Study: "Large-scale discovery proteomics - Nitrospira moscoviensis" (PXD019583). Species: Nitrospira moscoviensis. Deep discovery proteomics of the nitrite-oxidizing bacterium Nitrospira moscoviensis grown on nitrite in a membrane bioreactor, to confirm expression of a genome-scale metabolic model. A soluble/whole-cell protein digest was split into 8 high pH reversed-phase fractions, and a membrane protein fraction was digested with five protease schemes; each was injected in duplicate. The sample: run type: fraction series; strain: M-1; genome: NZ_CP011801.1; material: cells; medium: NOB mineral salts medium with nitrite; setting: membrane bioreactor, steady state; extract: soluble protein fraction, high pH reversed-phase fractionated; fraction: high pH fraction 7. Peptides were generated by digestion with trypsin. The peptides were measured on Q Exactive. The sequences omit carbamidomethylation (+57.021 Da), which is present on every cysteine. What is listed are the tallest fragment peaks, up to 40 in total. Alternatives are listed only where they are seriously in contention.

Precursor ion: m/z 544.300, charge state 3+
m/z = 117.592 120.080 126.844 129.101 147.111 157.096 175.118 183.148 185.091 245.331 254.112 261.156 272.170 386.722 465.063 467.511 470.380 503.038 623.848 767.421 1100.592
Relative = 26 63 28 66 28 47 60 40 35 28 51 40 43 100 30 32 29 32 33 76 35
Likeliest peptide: PSSIFIVDSSPAVRR, 90%
PTMs: none
Elemental formula: C72H119N21O22
Precursor neutral mass: 1629.878 Da
Order taken from the database: S3-I4, F5-D8, S9-R14
Labelled peaks: 120.080 imm(F), 157.096 a2, 175.118 y1, 185.091 b2, 254.112 b3-18, 261.156 internal-IF, 386.722 y7(2+), 623.848 y11(2+), 767.421 y14(2+)